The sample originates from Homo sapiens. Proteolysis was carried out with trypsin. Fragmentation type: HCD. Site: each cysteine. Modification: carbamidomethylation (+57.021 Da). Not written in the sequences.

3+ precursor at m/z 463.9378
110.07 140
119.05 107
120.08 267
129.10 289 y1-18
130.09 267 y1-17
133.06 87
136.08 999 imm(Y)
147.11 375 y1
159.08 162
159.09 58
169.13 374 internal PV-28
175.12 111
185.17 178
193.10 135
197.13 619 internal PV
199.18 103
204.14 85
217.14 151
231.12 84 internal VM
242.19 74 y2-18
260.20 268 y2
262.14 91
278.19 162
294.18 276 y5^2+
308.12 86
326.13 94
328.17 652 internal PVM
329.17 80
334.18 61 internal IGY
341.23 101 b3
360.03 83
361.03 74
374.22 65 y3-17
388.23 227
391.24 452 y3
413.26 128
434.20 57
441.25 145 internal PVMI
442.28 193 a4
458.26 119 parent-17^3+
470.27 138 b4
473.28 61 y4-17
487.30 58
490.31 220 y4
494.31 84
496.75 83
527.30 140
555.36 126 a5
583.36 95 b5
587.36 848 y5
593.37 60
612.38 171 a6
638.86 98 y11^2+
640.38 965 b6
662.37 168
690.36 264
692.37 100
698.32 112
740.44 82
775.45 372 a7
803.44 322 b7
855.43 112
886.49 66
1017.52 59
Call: IAREIGYPVMIK
Estimated confidence: near certain
Other candidates: none in contention
Mods: none | Precursor error: +4.7 ppm | Bond coverage: 10 of 11 | Species: Homo sapiens | Precursor neutral mass: 1388.792 Da | Residues the ladder does not order: A2-R3